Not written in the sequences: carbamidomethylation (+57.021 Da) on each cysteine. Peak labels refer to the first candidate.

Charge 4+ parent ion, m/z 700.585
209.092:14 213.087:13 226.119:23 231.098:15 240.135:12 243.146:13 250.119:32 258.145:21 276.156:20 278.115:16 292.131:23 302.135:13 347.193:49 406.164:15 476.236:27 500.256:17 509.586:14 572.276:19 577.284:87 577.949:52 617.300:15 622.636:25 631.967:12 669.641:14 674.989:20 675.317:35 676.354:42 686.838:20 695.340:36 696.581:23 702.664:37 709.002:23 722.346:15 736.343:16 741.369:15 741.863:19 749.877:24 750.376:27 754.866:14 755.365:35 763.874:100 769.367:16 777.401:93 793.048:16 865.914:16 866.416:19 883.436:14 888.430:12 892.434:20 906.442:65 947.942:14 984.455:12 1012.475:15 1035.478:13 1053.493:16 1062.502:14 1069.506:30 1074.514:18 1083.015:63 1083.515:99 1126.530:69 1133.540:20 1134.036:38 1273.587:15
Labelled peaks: 276.156: y2 +EK; 347.193: y3 +A; 476.236: y4 +E; 577.284: y5 +T; 676.354: y6 +V; 777.401: y7 +T; 906.442: y8 +E; 1069.506: y9 +Y; 1126.530: y10 +G; 1273.587: y11 +F; 1083.015: y19++; 722.346: y19+++; 1133.540: y20++ +T; 243.146: b2 +KN; 1035.478: b9; 695.340: b12++ +RPT; 763.874: b13++ +H; 509.586: b13+++; 865.914: b15++ +FG; 631.967: b16+++ +Y; 674.989: b17+++ +E; 1062.502: b18++ +T; 258.145: y2-H2O; 888.430: y8-H2O; 226.119: b2-NH3; 617.300: b5-H2O; 686.838: b12-NH3++; 754.866: b13-H2O++; 755.365: b13-NH3++; 1053.493: b18-H2O++; 213.087: internal ET-H2O; 231.098: internal ET; 250.119: internal NY-CO; 278.115: internal NY; 292.131: internal YQ; 302.135: internal TEA; 675.317: b17+++ iso1; 866.416: b15++ iso1; 1083.515: y19++ iso1; 1134.036: y20++ iso1
Assignment: KNYQTPTSDRPTHFGYETVTEAEK
Reliability: confident
Mods: none
Formula: C122H183N33O43
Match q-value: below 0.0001
Observed mass: 2798.311 Da
Residues the ladder does not order: K1-N2, Y3-Q4, P6-D9, R10-T12, E23-K24

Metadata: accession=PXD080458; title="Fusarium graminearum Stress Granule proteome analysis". Derived from Fusarium graminearum. Recorded for this sample: extract: stress granule-enriched fraction. Digested with trypsin. Spectra from Q Exactive.